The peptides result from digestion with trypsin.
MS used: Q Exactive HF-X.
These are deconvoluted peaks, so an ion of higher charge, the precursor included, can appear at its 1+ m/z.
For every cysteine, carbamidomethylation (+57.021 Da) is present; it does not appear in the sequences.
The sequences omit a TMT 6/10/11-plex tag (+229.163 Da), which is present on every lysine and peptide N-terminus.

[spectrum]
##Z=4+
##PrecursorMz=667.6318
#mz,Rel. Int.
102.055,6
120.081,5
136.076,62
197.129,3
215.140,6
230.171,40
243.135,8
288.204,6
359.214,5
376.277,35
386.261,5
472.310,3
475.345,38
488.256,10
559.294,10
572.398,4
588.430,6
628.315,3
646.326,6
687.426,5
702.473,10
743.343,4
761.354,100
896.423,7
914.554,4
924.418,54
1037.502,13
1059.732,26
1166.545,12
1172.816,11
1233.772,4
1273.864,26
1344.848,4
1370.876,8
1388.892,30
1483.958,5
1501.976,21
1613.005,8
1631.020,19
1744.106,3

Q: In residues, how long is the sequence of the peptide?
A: 17 residues long.

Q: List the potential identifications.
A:
* EEASDYLELDTIKNLVK | high

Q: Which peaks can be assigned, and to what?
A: 102.055 -> imm E, 136.076 -> imm Y, 197.129 -> int TI-H2O, 215.140 -> int TI, 230.171 -> intact tag, 243.135 -> int LE, 359.214 -> b1, 376.277 -> y1, 472.310 -> int KN, 475.345 -> y2, 488.256 -> b2, 559.294 -> b3, 572.398 -> int TIK, 588.430 -> y3, 628.315 -> b4-H2O, 646.326 -> b4, 687.426 -> int DTIK, 702.473 -> y4, 743.343 -> b5-H2O, 761.354 -> b5, 896.423 -> a6, 924.418 -> b6, 1037.502 -> b7, 1059.732 -> y5, 1166.545 -> b8, 1172.816 -> y6, 1273.864 -> y7, 1370.876 -> y8-H2O, 1388.892 -> y8, 1483.958 -> y9-H2O, 1501.976 -> y9, 1613.005 -> y10-H2O, 1631.020 -> y10, 1744.106 -> y11